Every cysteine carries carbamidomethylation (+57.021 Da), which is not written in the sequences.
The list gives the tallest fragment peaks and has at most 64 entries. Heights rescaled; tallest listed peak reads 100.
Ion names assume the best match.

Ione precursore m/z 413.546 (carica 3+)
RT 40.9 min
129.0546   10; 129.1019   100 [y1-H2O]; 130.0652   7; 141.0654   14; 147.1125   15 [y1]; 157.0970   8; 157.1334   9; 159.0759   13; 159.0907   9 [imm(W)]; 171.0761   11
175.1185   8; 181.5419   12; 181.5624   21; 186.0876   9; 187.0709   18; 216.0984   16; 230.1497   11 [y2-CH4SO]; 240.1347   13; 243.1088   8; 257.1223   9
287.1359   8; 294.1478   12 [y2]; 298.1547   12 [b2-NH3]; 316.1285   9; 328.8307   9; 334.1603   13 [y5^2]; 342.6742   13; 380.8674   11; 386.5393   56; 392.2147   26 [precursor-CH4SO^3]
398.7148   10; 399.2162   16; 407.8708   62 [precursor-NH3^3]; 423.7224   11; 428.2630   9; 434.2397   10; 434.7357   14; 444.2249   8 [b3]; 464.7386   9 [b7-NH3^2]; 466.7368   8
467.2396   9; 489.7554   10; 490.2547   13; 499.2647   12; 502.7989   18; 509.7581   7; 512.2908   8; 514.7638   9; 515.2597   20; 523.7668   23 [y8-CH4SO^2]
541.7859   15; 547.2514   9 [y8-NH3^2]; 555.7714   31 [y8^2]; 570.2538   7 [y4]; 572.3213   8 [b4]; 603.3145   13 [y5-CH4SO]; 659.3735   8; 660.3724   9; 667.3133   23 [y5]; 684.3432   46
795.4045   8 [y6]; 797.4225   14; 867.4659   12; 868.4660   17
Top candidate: KWEKPFEM(ox)K, probability 99%
Formula: C58H87N13O15S
Calculated monoisotopic mass: 1237.6165 Da
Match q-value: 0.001
Source protein: Alpha-1-antiproteinase (SERPINA1, P34955)
Location: 215-223
Protein's organism: Bos taurus
Cleavage: one end was not made by the enzyme
Order not fixed by the main ion series: W2-E3, F6-E7

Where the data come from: The material is from Mus musculus. Sample conditions: strain: immortalized bone-marrow-derived macrophages (iBMDM); material: cells; genotype: AOAH knockout; treatment: Pam3CSK4 priming then transfected Kdo2-lipid A (double stimulation); time: 6 h priming then 24 h transfection. Proteins were proteolysed with trypsin. MS instrument: LTQ Orbitrap Elite | fragmentation: HCD.